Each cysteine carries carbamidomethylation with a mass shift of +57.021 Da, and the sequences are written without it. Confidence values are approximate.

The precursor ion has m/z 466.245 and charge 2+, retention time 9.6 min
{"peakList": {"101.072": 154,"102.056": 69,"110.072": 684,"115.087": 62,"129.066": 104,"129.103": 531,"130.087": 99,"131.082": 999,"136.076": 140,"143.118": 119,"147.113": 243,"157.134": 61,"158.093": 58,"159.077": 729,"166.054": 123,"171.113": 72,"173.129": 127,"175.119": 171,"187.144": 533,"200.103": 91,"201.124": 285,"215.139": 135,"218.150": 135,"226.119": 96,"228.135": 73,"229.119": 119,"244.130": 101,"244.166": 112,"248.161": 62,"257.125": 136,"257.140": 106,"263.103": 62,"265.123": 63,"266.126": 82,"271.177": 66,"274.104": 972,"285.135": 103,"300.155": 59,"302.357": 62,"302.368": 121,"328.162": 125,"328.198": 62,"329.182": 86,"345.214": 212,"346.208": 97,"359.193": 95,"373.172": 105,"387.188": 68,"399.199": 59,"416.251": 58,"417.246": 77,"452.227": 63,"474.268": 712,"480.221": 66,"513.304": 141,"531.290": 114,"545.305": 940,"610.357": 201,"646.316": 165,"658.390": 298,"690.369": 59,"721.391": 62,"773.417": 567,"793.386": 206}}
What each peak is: 147.113 = y1, 218.150 = y2, 346.208 = y3, 417.246 = y4, 474.268 = y5, 545.305 = y6, 658.390 = y7, 773.417 = y8, 159.077 = b2, 274.104 = b3, 387.188 = b4, 129.103 = y1-H2O, 130.087 = y1-NH3, 201.124 = y2-NH3, 328.198 = y3-H2O, 329.182 = y3-NH3, 131.082 = a2, 359.193 = a4, 129.066 = int AG, 200.103 = int AQ, 229.119 = int DL, 257.125 = int GAQ, 300.155 = int ADL, 328.162 = int AGAQ, 101.072 = imm Q
What it could be:
  SADLAGAQAK, secure, 99%
Calculated mass: 930.4771 Da; Explained intensity: 61%; Bond coverage: 8 of 9; Observed mass: 930.475 Da; Specificity: one end was not made by the enzyme; Order not shown by the fragments: S1-A2

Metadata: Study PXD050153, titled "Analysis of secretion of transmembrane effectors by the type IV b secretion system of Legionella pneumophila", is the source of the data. Sample source (organism): Legionella pneumophila. enzyme=trypsin. Precursors were fragmented using HCD; instrument: Q Exactive.